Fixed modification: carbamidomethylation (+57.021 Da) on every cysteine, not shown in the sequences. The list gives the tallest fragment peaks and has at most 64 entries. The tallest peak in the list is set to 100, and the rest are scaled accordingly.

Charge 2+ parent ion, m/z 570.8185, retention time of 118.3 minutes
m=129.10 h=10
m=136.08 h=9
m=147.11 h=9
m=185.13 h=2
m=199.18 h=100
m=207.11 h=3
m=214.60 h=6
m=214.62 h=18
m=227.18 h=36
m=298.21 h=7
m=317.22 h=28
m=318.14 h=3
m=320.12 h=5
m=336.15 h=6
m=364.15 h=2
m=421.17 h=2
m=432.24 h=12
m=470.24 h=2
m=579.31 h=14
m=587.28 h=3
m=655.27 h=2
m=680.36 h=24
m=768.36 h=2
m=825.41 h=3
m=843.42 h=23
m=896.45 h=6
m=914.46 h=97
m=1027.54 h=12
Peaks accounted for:
y1: 147.11
y3: 317.22
y4: 432.24
y5: 579.31
y6: 680.36
y7: 843.42
y8: 914.46
y9: 1027.54
b2: 227.18
b3: 298.21
y1-18: 129.10
y7-18: 825.41
y8-18: 896.45
a2: 199.18
int IA: 185.13
int AYT-18: 318.14
int FDG: 320.12
int AYT: 336.15
int TFD: 364.15
int TFDG: 421.17
immonium Y: 136.08
Top hit: IIAYTFDGLK
Reliability: 99%
Could also be: none
PTMs: none
Elemental formula: C55H85N11O15
Theoretical neutral mass: 1139.6227 Da
Error: -0.2 ppm
Backbone bonds with an ion: 8 of 9
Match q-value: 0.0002
From protein: Fibronectin, type III (NAMH_0516, B9L8H6)
Position in protein: 195-204
Order taken from the database: G8-L9

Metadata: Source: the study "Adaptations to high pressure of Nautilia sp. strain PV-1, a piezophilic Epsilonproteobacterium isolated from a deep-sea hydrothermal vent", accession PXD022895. Source organism: Nautilia sp. PV-1. Conditions of this sample: strain: PV-1; material: cells; genome: NZ_CP026530. The digest was prepared with trypsin. The spectra were recorded on Q Exactive HF.